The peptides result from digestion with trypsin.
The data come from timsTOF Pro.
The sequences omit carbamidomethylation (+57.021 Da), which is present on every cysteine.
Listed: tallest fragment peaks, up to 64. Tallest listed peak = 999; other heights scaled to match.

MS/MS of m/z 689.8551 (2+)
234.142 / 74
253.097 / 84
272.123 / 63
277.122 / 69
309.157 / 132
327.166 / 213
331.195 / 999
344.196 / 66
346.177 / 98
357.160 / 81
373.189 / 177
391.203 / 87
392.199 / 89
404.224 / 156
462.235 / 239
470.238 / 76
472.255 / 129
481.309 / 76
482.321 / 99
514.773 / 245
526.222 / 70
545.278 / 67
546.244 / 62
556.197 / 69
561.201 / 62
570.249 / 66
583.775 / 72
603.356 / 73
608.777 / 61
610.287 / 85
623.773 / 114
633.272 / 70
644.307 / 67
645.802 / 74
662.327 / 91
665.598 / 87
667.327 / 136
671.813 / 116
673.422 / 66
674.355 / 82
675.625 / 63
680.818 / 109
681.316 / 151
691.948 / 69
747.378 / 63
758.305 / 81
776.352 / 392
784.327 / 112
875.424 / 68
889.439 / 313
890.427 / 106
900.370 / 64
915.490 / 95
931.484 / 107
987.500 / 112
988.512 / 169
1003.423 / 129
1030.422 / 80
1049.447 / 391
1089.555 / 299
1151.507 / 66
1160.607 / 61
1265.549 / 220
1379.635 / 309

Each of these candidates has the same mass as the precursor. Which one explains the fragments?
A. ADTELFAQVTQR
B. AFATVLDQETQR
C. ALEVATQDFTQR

Result: B, AFATVLDQETQR. Matched b and y ion counts: 1 for A, 9 for B and 1 for C.

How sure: 99%
Identified fragments: b4-H2O+ = 373.189, b4+ = 391.203, y3+ = 404.224, b5-H2O+ = 472.255, y9++ = 545.278, b6+ = 603.356, y5-NH3+ = 644.307, y6+ = 776.352, y7+ = 889.439, y8+ = 988.512, y9+ = 1089.555, y10+ = 1160.607